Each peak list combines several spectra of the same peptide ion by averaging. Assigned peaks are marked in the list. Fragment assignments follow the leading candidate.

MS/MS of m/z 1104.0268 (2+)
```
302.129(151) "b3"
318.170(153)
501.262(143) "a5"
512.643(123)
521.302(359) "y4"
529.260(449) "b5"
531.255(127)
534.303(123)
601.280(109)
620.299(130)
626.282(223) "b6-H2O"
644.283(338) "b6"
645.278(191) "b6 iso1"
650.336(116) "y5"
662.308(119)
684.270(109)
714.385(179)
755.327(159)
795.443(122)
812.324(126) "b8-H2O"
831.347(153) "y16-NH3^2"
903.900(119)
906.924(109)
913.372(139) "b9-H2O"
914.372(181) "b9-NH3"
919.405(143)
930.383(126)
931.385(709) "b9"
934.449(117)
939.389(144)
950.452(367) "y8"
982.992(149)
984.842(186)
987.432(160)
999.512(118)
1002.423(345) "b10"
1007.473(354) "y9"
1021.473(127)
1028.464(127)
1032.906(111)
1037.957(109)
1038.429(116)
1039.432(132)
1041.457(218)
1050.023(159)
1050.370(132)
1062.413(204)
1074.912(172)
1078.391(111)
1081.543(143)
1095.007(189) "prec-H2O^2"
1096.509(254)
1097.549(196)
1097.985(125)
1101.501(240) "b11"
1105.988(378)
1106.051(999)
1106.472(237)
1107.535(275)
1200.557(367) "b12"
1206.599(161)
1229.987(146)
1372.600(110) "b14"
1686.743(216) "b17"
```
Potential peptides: {"TAEQVDADTAVVGDQGEINFK": "99%"}
Bond coverage: 11 of 20 | Residues whose order the peaks leave open: T1-E3, Q4-V5, A7-T9, Q15-G16, I18-K21

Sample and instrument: organism=Zea mays. These are CID spectra.